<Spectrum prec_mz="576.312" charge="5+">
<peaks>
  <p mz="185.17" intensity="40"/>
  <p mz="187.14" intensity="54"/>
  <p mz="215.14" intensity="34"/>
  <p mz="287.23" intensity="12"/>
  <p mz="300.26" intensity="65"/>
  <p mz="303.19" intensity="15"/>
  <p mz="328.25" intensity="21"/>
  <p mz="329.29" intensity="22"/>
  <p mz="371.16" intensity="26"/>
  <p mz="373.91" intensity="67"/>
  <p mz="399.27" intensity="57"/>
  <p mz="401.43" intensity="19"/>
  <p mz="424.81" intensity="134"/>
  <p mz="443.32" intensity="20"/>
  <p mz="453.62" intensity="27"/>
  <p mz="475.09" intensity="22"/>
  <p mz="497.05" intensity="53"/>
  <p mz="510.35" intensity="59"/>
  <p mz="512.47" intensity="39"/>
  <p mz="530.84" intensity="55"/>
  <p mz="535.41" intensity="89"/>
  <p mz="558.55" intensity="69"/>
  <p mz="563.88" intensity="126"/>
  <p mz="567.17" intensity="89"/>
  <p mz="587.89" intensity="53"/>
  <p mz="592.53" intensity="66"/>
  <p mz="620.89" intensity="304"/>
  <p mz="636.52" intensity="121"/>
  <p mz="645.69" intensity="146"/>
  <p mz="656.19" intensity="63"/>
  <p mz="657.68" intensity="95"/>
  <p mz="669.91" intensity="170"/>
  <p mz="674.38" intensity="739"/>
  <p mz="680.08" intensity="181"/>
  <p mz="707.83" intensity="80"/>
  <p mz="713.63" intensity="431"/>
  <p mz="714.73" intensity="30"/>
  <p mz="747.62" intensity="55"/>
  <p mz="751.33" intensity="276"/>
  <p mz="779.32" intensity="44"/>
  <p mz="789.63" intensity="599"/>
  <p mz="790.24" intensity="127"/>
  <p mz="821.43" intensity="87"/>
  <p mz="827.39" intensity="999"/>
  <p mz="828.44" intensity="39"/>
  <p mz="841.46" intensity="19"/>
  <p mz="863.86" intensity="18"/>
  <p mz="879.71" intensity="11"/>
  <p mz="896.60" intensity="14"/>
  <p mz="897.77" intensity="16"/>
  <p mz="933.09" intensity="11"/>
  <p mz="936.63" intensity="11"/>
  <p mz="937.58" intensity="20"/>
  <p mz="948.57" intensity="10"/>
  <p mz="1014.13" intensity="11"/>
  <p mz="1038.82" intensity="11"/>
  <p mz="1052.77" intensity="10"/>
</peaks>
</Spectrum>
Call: AIDVLDITAAHLSAQSPAVDKVETEKR
How sure: confident
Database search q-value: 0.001; Source protein: ATP-dependent Clp protease ATP-binding subunit ClpL (clpL, Q99R88); Protein positions: 312-338; Organism: Staphylococcus aureus; Precursor neutral mass: 2876.524 Da; Order not shown by the fragments: A1-I2, D6-I7, T8-A9, A10-S13, A14-S16, A18-V19, D20-R27
Peak labels: 185.17 -> b2; 300.26 -> b3; 399.27 -> b4; 512.47 -> b5; 587.89 -> y10²⁺; 636.52 -> y11²⁺; 656.19 -> y18³⁺; 680.08 -> y12²⁺ or y19³⁺; 713.63 -> y20³⁺; 751.33 -> y21³⁺ or b15-H2O²⁺; 779.32 -> y14²⁺; 789.63 -> y22³⁺; 827.39 -> y23³⁺; 937.58 -> b19²⁺

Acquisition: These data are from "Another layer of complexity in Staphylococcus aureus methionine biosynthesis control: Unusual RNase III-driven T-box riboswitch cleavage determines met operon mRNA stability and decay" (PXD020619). Species of origin: Staphylococcus aureus subsp. aureus str. Newman. Digestion: trypsin. Low-resolution MS/MS; allow 0.5 m/z on fragment masses.